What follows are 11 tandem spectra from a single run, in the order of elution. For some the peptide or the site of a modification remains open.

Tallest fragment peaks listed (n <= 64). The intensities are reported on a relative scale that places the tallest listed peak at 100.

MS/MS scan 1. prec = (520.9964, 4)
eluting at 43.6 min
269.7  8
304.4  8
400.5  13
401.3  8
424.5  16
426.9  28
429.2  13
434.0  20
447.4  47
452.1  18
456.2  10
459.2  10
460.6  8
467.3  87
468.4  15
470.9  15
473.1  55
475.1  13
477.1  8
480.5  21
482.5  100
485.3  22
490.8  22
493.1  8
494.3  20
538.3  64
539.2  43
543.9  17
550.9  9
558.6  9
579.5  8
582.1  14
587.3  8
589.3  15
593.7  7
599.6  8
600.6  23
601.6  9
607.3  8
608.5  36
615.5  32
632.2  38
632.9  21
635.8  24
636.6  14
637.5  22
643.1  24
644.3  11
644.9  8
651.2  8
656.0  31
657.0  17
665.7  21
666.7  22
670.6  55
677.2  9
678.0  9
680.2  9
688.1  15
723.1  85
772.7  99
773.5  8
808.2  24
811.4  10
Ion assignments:
269.7 y4++
304.4 y2
434.0 b6++
467.3 y3
468.4 y3 13C
482.5 b7++ or b11+++
538.3 y4
550.9 b8++ or y9-H2O++
607.3 b9++
608.5 y10++
637.5 y5
643.1 b10++
723.1 b11++
772.7 b12++
808.2 b13++
Matches:
1. YC(+57.02)EK(+14.02)RDPHLAC(+57.02)VAYER (0.35)
2. YC(+57.02)EKR(+14.02)DPHLAC(+57.02)VAYER (0.25)
3. YC(+57.02)E(+14.02)KRDPHLAC(+57.02)VAYER (0.20)
4. YC(+57.02)EKRD(+14.02)PHLAC(+57.02)VAYER (0.05)
5. something unlisted (0.15)
Species: Bos taurus; Observed mass: 2079.956 Da

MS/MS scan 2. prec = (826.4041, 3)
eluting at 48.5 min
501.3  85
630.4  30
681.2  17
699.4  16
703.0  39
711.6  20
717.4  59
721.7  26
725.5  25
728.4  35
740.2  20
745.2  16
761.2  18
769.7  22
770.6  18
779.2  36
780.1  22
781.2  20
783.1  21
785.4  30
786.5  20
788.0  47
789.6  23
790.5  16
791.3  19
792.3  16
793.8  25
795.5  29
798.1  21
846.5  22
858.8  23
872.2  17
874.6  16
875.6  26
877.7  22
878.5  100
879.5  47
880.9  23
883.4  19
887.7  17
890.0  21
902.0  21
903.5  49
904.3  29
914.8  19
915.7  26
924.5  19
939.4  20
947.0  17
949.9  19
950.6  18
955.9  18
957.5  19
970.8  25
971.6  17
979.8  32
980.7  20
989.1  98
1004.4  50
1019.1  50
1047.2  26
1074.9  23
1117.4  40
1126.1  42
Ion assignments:
501.3 y4
630.4 y5
681.2 b13++
699.4 b7-NH3 or y6-H2O
717.4 y6
788.0 b15++
846.5 y7
903.5 y8
904.3 y8 13C
924.5 b18++
957.5 b9
989.1 b19++
1004.4 y9
1047.2 y19++
1117.4 y10
1126.1 y21++
Matches:
1. IISANGC(+57.02)K(+14.02)VDNSSLTGESEPQTR (0.75)
2. IISANGC(+57.02)KVD(+14.02)NSSLTGESEPQTR (0.05)
3. something unlisted (0.20)
Observed mass: 2476.190 Da

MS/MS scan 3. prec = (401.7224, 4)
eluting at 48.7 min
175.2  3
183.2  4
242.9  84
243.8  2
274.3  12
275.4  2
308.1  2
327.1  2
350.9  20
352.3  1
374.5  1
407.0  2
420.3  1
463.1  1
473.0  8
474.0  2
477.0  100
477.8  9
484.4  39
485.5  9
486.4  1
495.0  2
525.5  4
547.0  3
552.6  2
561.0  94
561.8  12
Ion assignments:
175.2 y1
242.9 y4++
274.3 y2
350.9 b9+++
484.4 y4
485.5 y4 13C
525.5 b9++
561.0 b10++
Matches:
1. C(+57.02)K(+14.02)VHNEGLPAPIVR (0.45)
2. C(+57.02)KVHNE(+14.02)GLPAPIVR (0.40)
3. something unlisted (0.15)
Species: Bos taurus; Observed mass: 1602.860 Da

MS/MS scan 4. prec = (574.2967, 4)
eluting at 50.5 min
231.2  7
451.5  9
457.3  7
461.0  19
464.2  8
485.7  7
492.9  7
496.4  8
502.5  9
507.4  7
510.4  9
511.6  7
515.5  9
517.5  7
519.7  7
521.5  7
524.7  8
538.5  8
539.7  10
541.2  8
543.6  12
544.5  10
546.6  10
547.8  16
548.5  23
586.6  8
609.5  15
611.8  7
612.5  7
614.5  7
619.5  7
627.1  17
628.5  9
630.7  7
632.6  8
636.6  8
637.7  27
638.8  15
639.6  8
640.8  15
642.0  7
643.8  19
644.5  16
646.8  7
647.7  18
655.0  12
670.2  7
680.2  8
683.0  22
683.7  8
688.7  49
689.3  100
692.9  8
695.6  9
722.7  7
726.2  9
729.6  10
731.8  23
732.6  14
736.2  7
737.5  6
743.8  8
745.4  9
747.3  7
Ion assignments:
231.2 b2
515.5 y5
586.6 y6
637.7 y12++
688.7 b12++ or y19+++
Matches:
1. TEGESC(+71.04)KNTPEKGYLAVAVVK (0.30)
2. something unlisted (0.70)
Observed mass: 2293.158 Da

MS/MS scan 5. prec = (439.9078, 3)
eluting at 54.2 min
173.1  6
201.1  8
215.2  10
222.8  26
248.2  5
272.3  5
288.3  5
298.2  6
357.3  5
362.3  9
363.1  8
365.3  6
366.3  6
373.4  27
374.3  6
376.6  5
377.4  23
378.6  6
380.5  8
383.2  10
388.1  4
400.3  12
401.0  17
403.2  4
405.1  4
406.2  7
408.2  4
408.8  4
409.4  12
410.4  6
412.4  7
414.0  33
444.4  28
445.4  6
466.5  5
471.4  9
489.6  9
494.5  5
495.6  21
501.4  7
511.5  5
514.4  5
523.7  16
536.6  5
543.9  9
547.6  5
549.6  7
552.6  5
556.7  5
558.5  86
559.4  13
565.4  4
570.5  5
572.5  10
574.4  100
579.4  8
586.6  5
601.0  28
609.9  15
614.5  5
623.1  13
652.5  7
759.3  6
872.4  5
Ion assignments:
222.8 y3++ or b5++
288.3 y2
357.3 b4
373.4 y6++
444.4 y3 or b5
572.5 b7
Matches:
1. DAAVSAGSDVRLR via the M+1 peak (0.50)
2. something unlisted (0.50)
Observed mass: 1316.702 Da (M+1 peak)

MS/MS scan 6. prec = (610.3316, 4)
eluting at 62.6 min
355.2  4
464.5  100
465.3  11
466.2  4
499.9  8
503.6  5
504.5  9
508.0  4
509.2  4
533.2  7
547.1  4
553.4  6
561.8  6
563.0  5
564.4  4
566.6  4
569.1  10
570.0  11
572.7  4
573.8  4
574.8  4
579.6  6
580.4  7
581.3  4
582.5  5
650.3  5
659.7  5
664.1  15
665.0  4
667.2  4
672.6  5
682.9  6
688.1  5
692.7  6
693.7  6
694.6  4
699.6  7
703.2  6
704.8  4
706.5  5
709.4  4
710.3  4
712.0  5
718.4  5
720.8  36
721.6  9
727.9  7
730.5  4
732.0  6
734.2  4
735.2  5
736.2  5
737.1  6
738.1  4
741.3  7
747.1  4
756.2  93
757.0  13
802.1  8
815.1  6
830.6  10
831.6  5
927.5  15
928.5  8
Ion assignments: none made
Matches: not identified
Observed mass: 2437.297 Da

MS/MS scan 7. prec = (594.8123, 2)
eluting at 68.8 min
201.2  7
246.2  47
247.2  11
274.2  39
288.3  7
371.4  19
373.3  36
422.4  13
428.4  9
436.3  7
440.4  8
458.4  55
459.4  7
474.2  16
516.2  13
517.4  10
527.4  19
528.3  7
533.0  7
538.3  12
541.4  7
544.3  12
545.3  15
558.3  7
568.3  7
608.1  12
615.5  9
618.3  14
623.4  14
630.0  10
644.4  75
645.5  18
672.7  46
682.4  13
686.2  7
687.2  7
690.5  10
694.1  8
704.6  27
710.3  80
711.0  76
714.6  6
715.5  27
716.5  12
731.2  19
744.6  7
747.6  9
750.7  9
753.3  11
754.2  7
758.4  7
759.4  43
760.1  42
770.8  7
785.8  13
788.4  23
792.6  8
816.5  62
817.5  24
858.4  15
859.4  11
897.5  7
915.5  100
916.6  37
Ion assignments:
246.2 a2
274.2 y2 or b2
371.4 y3
373.3 b3
440.4 y4-H2O
458.4 y4
459.4 y4 13C
474.2 b4
527.4 b5-H2O
545.3 b5
644.4 y5
645.5 y5 13C
715.5 y6
716.5 y6 13C
816.5 y7
817.5 y7 13C
915.5 y8
916.6 y8 13C
Matches:
1. C(+71.04)VVTAWSPVR (0.75)
2. something unlisted (0.25)
Observed mass: 1187.610 Da

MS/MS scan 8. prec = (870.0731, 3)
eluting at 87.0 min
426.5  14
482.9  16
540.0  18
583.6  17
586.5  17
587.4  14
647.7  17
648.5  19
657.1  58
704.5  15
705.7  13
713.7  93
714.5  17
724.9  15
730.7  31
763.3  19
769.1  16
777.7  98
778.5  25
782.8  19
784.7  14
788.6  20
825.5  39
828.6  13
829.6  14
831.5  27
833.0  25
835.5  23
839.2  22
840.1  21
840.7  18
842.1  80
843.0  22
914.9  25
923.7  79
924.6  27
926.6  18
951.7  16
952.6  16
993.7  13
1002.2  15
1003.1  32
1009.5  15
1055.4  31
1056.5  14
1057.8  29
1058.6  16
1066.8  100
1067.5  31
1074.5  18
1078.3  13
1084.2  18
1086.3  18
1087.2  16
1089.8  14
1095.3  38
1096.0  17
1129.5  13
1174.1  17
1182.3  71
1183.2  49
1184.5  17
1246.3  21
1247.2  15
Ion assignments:
426.5 b7++
482.9 b8++
540.0 b9++
583.6 b10++
657.1 b11++
704.5 b12-H2O++
713.7 b12++
730.7 b19+++
763.3 y7
777.7 b13++
842.1 b14++
923.7 b15++
926.6 y8
1055.4 y9
1056.5 y9 13C
1066.8 b18++
1095.3 b19++
1182.3 b20++
1246.3 b21++
Matches:
1. HRTPC(+57.02)AQLNSFLQEYGTQGC(+71.04)QV (0.90)
Formula: C110H170N34O36S2; Backbone bonds with an ion: 13 of 21; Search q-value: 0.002; Observed mass: 2607.197 Da

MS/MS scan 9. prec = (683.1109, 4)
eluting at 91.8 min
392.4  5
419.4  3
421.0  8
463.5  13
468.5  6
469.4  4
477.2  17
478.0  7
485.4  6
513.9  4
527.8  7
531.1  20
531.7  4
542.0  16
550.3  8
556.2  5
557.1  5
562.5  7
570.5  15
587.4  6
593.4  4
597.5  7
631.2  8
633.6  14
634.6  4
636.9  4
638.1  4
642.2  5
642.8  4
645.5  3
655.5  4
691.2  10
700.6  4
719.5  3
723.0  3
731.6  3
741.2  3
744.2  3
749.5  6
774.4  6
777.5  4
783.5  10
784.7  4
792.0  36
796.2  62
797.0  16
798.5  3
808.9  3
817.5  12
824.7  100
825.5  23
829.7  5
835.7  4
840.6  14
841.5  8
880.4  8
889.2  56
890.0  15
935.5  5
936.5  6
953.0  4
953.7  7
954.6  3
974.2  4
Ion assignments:
421.0 b7++
531.1 y14+++
542.0 b9++
570.5 b10++
597.5 b5
633.6 y11++
691.2 y12++
783.5 b6
784.7 b6 13C
796.2 y14++
824.7 y15++
840.6 b7
841.5 b7 13C
889.2 y16++
953.7 b8
954.6 b8 13C
Matches:
1. LIRDVWGIEGPIDAAFTR(+14.02)VNC(+57.02)QGK (0.25)
2. LIRDVWGIEGPIDAAFTRVNC(+57.02)QGK(+14.02) (0.05)
3. something unlisted (0.70)
Observed mass: 2728.414 Da

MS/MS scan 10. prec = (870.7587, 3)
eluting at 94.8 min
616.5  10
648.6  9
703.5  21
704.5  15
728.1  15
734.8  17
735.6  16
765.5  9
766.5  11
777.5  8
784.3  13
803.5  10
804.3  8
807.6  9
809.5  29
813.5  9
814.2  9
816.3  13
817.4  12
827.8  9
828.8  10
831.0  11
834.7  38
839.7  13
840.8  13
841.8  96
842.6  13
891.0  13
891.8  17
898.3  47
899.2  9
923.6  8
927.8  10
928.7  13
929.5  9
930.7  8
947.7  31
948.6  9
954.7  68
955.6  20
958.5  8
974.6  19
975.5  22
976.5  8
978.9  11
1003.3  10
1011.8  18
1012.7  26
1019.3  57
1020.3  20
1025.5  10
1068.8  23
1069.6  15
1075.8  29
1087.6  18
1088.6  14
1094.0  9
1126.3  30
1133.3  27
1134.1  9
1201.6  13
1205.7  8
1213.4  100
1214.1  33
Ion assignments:
734.8 y12++
816.3 b7
841.8 y14++
898.3 y15++
954.7 y16++
1019.3 y17++
1025.5 b9-H2O
1075.8 y18++
1133.3 y19++
1213.4 y20++
Matches:
1. GQC(+57.02)DLELINVC(+71.04)NENSLFKSLSR (0.30)
2. something unlisted (0.70)
Observed mass: 2609.254 Da

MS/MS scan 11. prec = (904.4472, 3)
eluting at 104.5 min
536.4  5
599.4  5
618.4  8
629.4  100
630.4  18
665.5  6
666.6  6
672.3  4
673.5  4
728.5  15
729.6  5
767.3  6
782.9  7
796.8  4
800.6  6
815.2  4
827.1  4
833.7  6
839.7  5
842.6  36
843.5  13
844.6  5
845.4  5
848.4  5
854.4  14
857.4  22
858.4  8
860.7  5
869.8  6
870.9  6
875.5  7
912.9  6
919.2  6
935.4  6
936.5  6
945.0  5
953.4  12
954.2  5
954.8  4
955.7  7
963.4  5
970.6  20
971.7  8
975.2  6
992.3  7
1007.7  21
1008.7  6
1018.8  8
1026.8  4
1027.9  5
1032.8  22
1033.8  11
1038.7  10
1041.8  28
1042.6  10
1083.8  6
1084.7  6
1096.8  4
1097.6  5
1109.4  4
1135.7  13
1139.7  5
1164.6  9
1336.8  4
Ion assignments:
629.4 y5
630.4 y5 13C
665.5 b5
728.5 y6
729.6 y6 13C
843.5 y7
844.6 y7 13C
875.5 b7
1097.6 y18++
Matches:
1. EKPYFPIPEDYTFIQN(+0.98)VPLEDR (0.30)
2. EKPYFPIPEDYTFIQNVPLEDR via the M+1 peak (0.25)
3. EKPYFPIPEDYTFIQ(+0.98)NVPLEDR (0.20)
4. something unlisted (0.25)
Observed mass: 2710.320 Da

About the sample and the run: The sample was obtained from Bos taurus. Conditions of this sample: material: follicular fluid extracellular vesicles; setting: small antral follicles 3-6 mm; extract: SDS-PAGE 10 bands, in-gel trypsin digest. The peptides result from digestion with trypsin. Instrument = LTQ Orbitrap Velos. The fragment scans are low resolution (about ±0.5 m/z).